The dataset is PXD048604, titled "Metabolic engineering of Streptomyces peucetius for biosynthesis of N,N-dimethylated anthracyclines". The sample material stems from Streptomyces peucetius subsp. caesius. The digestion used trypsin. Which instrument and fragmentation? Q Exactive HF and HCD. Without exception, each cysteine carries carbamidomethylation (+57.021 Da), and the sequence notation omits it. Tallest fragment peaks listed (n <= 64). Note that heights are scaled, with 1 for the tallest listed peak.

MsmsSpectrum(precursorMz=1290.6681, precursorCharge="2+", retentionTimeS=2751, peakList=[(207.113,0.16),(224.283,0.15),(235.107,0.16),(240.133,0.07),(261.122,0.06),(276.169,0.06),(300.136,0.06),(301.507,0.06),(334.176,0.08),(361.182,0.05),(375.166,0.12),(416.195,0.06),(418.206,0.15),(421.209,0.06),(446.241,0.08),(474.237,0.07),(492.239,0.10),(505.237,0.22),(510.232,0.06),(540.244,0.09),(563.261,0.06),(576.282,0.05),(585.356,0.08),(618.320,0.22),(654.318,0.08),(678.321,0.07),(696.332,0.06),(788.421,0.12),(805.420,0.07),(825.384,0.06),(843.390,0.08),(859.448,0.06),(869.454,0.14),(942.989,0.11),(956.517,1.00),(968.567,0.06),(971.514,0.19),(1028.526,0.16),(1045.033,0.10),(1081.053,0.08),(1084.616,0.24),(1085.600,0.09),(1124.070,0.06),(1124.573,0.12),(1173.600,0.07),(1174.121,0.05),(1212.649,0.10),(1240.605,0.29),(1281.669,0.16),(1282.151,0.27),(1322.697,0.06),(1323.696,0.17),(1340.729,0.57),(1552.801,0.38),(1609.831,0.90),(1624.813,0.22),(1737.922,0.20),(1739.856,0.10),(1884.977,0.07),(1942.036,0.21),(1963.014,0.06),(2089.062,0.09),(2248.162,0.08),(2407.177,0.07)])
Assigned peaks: y3 +GER at 361.18, y4 +G at 418.21, y5 +S at 505.24, y6 +L at 618.32, y8 +GI at 788.42, y9 +A at 859.45, y10 +P at 956.52, y11 +K at 1084.62, y12 +Q at 1212.65, y13 +Q at 1340.73, y15 +PD at 1552.80, y16 +G at 1609.83, y16^2 at 805.42, y17 +K at 1737.92, y17^2 at 869.45, y18 +F at 1884.98, y18^2 at 942.99, y19 +G at 1942.04, y20 +F at 2089.06, y20^2 at 1045.03, y22^2 +SA at 1124.07, y23^2 +V at 1173.60, b2 +AY at 235.11, b3 +V at 334.18, b4 +S at 421.21, b5 +A at 492.24, b7 +FG at 696.33, b8 +F at 843.39, b9 +K at 971.51, b10 +G at 1028.53, b12 +PD at 1240.61, b15 +QQK at 1624.81, b19 at 1963.01, y13-H2O at 1322.70, y13-NH3 at 1323.70, b5-H2O at 474.24, b7-H2O at 678.32, b8-H2O at 825.38, a2 at 207.11, parent-H2O^2 at 1281.67, parent-NH3^2 at 1282.15, internal FK at 276.17, y22^2 13C at 1124.57
Peptide: AYVSAFGFKGPDQQKPAGILSGGER, probability 0.99
Elemental formula: C116H178N32O35
Theoretical neutral mass: 2579.3132 Da
Error: +3.3 ppm
Explained intensity: 83%
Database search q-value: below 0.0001
Order not fixed by the main ion series: A1-Y2, P11-D12, G18-I19, G23-R25